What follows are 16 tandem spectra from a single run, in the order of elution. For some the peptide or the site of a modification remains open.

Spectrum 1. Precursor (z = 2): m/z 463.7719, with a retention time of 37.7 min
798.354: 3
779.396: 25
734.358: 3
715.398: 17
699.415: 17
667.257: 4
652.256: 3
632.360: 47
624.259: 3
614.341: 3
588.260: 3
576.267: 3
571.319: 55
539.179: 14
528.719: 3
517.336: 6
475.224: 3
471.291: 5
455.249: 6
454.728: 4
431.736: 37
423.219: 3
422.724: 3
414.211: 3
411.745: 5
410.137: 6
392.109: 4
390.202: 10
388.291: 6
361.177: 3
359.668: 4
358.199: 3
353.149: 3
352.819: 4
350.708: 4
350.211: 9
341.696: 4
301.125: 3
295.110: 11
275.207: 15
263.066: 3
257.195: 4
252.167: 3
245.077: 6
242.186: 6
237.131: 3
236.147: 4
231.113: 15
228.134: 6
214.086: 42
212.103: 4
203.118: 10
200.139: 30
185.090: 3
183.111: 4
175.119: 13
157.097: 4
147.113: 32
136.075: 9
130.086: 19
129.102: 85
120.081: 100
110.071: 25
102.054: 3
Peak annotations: -
Putative peptide: not identified
Seems to contain ions of: FM[+15.9949]DEIKK [z=2] - y(1) 147.113, y(2) 275.207, b(2) 295.110, y(3) 388.291, b(3) 410.137, y(4) 517.336, b(4) 539.179, y(5) 632.360, y(6) 779.396

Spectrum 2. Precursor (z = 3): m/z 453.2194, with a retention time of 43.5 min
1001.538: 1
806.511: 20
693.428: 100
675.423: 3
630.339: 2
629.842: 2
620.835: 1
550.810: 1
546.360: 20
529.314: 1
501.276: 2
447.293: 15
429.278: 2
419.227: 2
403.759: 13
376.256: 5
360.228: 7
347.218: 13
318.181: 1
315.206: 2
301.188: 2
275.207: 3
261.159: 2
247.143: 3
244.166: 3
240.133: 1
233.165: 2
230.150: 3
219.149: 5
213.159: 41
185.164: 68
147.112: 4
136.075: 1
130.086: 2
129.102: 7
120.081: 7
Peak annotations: -
Putative peptide: none found
Seems to contain ions of: VLFVATKK [z=2] - y(1) 147.112, b(2) 213.159, y(2) 275.207, b(3) 360.228, y(3) 376.256, y(4) 447.293, y(5) 546.360, y(6) 693.428, y(7) 806.511

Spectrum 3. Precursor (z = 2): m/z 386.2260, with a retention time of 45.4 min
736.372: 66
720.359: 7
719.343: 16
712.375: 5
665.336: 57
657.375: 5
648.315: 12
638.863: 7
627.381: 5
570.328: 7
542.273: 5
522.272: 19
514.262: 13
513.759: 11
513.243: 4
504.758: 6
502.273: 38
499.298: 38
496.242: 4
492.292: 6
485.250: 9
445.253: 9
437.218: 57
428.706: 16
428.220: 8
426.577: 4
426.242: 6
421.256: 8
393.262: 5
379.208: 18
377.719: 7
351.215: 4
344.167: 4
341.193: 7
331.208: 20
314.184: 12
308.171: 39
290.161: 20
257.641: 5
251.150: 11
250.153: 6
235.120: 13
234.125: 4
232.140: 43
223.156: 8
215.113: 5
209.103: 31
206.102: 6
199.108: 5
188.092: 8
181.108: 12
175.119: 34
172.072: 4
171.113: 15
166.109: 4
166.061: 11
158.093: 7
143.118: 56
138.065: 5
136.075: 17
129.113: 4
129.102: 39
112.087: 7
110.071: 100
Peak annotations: -
Putative peptide: no confident match
Seems to contain ions of: LGIHAYGNVGR [z=3] - b(2) 171.113, y(1) 175.119, y(2) 232.140, y(3) 331.208, b(4) 421.256, y(4) 445.253, b(5) 492.292, y(5) 502.273, y(6) 665.336, b(7) 712.375, y(7) 736.372

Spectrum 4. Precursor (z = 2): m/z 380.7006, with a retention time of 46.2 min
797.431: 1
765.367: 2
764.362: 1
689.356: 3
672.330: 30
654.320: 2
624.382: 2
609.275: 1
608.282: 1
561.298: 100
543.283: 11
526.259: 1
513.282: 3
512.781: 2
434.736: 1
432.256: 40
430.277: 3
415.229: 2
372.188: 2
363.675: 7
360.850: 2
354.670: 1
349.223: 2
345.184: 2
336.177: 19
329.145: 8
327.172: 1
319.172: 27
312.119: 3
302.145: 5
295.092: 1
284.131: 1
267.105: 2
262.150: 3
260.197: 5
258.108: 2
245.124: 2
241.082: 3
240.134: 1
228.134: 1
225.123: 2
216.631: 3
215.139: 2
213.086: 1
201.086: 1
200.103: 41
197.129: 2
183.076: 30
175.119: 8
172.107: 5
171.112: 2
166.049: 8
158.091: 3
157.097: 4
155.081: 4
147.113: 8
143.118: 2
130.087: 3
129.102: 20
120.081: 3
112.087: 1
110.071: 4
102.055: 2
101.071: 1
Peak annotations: {"Imm-Q": 101.071, "Imm-E": 102.055, "Imm-R-NH3": 112.087, "y(1)-NH3": 158.091, "a(2)": 172.107, "y(1)": 175.119, "b(2)-NH3": 183.076, "b(2)": 200.103, "y(4)²⁺": 216.631, "internal-QE": 258.108, "b(3)-NH3": 312.119, "b(3)": 329.145, "y(6)-H2O²⁺": 336.177, "y(6)²⁺": 345.184, "parent-NH3²⁺": 372.188, "y(4)-NH3": 415.229, "y(4)": 432.256, "y(5)-H2O": 543.283, "y(5)": 561.298, "y(6)-NH3": 672.330, "y(6)": 689.356}
Putative peptide: AQEVSAR [40%]

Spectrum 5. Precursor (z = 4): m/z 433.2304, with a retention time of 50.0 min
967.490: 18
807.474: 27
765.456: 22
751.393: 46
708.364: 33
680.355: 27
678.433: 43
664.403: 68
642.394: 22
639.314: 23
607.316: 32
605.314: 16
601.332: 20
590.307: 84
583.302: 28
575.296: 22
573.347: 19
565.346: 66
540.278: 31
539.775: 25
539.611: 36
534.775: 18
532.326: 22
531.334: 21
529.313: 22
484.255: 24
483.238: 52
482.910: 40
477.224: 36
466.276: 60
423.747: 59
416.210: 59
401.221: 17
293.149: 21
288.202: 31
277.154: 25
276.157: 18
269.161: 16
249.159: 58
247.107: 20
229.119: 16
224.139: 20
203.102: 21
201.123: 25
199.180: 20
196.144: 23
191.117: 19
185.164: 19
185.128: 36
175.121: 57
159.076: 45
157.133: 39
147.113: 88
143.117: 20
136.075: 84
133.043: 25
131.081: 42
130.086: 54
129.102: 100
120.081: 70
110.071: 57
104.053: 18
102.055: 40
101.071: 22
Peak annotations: -
Putative peptide: no reliable match

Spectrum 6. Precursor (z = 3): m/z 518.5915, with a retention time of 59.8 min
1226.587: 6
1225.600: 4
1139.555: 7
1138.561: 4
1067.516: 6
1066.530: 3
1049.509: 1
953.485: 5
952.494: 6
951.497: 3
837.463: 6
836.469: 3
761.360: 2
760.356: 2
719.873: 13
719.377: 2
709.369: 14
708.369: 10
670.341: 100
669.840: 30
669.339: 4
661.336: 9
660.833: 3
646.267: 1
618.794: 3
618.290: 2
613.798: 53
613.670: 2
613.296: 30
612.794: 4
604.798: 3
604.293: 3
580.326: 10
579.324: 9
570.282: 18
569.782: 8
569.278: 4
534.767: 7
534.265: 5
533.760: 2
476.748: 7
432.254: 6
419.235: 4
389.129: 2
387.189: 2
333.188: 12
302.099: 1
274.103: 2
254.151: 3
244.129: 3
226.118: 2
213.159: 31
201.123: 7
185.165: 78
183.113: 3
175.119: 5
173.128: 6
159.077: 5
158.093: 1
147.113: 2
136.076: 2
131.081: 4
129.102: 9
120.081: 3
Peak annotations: -
Putative peptide: no reliable match

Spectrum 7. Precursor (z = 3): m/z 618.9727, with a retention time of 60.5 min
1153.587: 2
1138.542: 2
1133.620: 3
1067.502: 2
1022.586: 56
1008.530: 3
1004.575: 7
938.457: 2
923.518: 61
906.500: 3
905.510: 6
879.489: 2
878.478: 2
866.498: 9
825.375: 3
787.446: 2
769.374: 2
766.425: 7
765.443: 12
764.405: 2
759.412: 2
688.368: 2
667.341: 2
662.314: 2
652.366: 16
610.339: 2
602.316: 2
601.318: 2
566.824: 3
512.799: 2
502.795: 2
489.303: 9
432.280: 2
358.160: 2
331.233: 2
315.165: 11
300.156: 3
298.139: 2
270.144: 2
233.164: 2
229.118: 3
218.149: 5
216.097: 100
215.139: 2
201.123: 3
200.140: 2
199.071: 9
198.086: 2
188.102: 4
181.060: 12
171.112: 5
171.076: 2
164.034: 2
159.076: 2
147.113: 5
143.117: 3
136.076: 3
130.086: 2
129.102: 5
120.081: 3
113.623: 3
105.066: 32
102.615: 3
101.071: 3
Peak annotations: -
Putative peptide: no reliable match
Seems to contain ions of: SQVGTLYGTLAK [z=2] - y(1) 147.113, b(2) 216.097, y(2) 218.149, b(3) 315.165, y(3) 331.233, y(4) 432.280, y(5) 489.303, y(6) 652.366, y(8) 866.498, y(9) 923.518, y(10) 1022.586

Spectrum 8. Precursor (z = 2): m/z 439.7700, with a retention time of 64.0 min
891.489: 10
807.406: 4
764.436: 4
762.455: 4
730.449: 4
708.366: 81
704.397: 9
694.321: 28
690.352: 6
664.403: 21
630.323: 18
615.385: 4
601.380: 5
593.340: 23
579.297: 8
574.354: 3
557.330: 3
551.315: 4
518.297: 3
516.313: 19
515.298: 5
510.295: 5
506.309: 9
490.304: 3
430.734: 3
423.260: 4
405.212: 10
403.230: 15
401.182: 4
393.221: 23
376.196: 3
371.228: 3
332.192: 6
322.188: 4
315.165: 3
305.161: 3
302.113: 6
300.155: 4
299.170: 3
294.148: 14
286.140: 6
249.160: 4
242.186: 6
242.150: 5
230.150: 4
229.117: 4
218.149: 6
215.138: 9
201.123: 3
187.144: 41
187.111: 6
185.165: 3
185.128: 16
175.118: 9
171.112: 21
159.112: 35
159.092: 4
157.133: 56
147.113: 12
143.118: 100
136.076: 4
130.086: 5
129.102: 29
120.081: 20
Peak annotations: {"y(1)-H2O": 129.102, "y(1)-NH3": 130.086, "Imm-Y": 136.076, "y(1)": 147.113, "a(2)": 187.144, "b(2)": 215.138, "y(2)-H2O": 242.186, "y(3)": 423.260, "y(4)": 551.315, "y(5)": 664.403}
Putative peptide: TLLQYIK [65%]
Further peaks fit a co-eluting peptide: GIDSLAFR [z=2] - b(2) 171.112, y(1) 175.118, b(3) 286.140, y(2) 322.188, y(3) 393.221, y(4) 506.309, y(5) 593.340, y(6) 708.366

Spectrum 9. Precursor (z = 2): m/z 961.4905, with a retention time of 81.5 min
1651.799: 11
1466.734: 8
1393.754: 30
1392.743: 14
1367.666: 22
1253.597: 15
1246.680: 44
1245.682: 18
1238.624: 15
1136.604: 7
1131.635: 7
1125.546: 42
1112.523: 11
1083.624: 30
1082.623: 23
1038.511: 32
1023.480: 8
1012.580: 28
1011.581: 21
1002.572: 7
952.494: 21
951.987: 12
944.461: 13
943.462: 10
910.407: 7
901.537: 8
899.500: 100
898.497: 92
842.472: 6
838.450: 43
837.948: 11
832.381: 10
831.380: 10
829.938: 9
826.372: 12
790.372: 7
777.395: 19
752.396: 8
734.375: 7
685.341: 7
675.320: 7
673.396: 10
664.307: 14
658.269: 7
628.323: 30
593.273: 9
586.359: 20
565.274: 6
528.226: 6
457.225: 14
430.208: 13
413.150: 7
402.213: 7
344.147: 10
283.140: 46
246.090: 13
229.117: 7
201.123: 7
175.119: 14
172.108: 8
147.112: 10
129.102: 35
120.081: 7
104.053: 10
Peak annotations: -
Putative peptide: unassigned
Seems to contain ions of: EVDLVEISPNAQPPVC[+57.0215]R [z=2] - y(1) 175.119, b(2) 229.117, b(3) 344.147, y(5) 628.323, b(6) 685.341, y(9) 1038.511, y(10) 1125.546, y(11) 1238.624, y(12) 1367.666, y(13) 1466.734

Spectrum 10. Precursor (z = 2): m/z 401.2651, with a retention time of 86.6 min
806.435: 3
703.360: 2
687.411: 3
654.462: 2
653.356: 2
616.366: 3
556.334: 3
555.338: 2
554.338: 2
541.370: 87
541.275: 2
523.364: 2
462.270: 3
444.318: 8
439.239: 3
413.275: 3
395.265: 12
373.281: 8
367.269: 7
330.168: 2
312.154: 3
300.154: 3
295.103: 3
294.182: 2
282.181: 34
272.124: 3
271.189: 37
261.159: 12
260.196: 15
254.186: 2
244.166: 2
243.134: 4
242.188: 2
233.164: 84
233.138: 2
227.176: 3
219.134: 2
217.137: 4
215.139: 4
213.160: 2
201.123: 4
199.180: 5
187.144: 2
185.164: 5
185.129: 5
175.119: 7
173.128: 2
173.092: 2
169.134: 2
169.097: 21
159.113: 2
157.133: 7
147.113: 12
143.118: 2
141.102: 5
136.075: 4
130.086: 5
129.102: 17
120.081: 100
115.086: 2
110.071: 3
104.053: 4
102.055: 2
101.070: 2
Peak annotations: {"Imm-F": 120.081, "y(1)-H2O": 129.102, "y(1)-NH3": 130.086, "internal-PA-CO": 141.102, "y(1)": 147.113, "internal-AI-CO": 157.133, "internal-PA": 169.097, "internal-AI": 185.129, "internal-IL-CO": 199.180, "internal-IL": 227.176, "a(2)": 233.164, "y(2)-H2O": 242.188, "y(2)": 260.196, "b(2)": 261.159, "y(5)²⁺": 271.189, "internal-LPA": 282.181, "y(3)": 373.281, "internal-LPAI": 395.265, "y(4)": 444.318, "y(5)": 541.370}
Putative peptide: FLPAILK [95%]
Cleavages seen: 5 of 6
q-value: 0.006
Residues the ladder does not order: F1-L2

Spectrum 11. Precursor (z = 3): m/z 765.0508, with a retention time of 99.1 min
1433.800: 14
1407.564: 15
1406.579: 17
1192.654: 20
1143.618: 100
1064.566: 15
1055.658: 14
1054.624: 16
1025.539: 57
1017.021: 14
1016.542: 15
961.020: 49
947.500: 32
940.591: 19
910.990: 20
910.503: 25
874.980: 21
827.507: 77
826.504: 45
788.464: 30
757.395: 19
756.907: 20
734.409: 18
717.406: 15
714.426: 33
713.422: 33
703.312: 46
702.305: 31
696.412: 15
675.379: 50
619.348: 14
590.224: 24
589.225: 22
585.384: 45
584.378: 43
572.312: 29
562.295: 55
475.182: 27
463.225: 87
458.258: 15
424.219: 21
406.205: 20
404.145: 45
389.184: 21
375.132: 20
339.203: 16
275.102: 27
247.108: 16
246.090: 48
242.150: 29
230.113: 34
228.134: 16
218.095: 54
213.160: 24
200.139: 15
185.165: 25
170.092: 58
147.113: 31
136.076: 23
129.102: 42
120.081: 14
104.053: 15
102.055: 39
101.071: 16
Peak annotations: -
Putative peptide: unknown

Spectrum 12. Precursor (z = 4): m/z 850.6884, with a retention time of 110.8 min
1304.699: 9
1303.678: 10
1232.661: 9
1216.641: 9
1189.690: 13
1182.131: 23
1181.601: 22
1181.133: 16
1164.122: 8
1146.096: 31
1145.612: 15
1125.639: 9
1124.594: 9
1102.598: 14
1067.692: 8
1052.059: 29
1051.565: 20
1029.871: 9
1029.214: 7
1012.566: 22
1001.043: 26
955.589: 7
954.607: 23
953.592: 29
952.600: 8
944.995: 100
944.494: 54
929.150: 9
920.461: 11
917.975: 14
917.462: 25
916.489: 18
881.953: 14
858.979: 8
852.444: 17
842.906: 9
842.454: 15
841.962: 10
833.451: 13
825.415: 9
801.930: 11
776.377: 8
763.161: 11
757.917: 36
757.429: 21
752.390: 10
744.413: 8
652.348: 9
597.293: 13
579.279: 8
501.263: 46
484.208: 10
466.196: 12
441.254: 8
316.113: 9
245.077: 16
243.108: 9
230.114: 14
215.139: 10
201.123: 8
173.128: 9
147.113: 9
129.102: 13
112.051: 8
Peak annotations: -
Putative peptide: unassigned

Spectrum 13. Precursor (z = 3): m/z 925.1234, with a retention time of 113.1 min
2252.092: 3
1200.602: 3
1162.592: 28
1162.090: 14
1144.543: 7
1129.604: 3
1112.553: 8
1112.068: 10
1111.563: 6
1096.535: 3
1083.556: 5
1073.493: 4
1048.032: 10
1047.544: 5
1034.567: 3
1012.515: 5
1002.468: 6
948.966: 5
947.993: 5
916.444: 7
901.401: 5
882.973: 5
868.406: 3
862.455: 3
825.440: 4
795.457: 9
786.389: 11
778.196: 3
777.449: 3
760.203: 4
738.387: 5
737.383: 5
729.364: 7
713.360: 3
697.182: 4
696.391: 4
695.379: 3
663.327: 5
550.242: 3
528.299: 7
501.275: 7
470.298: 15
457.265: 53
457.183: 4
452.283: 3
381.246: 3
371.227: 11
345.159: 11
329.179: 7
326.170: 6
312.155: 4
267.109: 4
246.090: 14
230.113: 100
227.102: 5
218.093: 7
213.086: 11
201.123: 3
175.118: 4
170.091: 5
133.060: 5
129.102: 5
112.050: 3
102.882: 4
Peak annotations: -
Putative peptide: no peptide assigned

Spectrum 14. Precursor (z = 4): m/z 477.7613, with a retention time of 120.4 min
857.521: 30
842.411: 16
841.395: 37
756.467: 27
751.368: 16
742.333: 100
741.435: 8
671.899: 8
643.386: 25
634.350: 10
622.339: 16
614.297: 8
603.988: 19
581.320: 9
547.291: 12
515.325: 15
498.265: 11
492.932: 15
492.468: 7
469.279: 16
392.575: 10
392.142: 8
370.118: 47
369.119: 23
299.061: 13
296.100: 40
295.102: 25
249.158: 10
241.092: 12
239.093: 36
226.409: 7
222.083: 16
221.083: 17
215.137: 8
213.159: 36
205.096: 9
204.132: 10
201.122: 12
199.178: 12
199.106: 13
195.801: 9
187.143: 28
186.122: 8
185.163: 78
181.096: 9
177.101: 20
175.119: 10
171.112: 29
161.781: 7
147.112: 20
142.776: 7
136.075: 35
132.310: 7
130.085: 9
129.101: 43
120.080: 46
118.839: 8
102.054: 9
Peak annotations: -
Putative peptide: no reliable match

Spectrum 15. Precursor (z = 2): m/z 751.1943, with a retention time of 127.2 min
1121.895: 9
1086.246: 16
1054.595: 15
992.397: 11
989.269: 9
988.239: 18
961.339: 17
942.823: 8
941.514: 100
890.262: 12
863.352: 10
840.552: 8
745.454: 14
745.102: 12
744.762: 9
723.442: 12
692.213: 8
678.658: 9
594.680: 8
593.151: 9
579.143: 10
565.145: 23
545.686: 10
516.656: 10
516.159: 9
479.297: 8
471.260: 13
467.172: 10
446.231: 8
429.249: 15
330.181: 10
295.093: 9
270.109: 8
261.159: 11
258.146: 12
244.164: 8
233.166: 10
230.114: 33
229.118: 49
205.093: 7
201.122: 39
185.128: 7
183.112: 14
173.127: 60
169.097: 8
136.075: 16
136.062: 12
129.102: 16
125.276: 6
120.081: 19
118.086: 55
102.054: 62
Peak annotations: -
Putative peptide: none found

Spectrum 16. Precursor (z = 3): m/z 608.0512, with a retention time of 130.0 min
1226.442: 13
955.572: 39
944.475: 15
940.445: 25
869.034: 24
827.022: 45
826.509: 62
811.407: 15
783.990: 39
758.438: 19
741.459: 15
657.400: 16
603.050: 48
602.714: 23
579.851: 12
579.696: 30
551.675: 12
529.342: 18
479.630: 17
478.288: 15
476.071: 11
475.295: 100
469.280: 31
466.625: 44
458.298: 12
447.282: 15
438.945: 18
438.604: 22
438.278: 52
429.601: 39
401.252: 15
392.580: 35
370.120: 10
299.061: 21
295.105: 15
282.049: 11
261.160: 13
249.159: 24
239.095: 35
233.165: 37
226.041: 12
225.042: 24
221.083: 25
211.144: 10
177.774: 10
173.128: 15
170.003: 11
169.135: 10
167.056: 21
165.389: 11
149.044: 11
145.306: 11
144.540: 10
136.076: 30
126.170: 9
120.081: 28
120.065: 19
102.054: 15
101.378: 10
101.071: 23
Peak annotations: -
Putative peptide: not identified

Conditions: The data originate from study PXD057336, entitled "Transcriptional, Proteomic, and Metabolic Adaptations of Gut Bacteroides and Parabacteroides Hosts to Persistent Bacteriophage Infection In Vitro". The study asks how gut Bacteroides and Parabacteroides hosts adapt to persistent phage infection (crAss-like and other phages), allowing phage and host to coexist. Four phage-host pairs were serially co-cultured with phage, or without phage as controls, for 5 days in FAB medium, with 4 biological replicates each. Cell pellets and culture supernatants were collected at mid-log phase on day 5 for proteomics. Cleaved with trypsin. Which instrument and fragmentation? Orbitrap Exploris 480 and HCD.